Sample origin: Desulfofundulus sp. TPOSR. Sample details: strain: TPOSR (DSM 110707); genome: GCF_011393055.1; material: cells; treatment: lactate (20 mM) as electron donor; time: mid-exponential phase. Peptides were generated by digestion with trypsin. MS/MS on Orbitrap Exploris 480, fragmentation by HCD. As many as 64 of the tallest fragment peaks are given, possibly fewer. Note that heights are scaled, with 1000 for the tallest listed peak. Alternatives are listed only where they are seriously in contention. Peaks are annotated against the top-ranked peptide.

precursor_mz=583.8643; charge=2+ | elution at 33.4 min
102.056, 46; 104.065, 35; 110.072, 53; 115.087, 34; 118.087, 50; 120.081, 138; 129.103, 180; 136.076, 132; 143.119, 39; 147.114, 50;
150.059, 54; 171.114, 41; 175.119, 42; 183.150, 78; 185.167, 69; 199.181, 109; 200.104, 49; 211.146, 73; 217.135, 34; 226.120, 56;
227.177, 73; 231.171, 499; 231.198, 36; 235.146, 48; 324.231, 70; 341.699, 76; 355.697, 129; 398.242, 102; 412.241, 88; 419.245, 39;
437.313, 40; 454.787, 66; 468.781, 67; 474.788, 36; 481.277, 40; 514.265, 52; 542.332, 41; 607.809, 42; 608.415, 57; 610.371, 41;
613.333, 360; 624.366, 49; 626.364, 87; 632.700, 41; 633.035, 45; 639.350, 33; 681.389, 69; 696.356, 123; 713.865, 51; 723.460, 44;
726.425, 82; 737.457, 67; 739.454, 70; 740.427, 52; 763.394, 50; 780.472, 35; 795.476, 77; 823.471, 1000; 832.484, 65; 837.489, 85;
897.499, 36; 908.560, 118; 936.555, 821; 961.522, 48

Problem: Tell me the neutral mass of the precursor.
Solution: 1165.714 Da [(m/z − 1.00728) × 2].

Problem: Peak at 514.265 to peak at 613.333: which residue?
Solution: Spacing 99.068 -> valine (V), residue mass 99.068.

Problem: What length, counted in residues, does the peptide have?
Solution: 11 residues.

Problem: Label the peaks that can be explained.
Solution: immonium E at 102.056; y1+ at 118.087; internal PL-CO at 183.150; internal LI-CO at 199.181; b2+ at 200.104; internal PL at 211.146; internal LI at 227.177; y2+ at 231.171; internal PLI at 324.231; b7++ at 355.697; b8++ at 412.241; internal PLIL at 437.313; b9++ at 468.781; b5+ at 514.265; b6+ at 613.333; a8+ at 795.476; b8+ at 823.471; a9+ at 908.560; b9+ at 936.555

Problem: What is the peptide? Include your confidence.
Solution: AQEKGVPLILV
Match probability: 99%
Lower-ranked matches: none

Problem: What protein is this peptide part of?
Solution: DRTGG domain-containing protein (SAMN02745219_01242, A0A1M6EMC6, Desulfofundulus thermosubterraneus), residues 292 to 302.

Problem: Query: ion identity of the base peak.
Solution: Assignment for m/z 823.471: b8+, i.e. the first 8 residues (AQEKGVPL), charge 1+.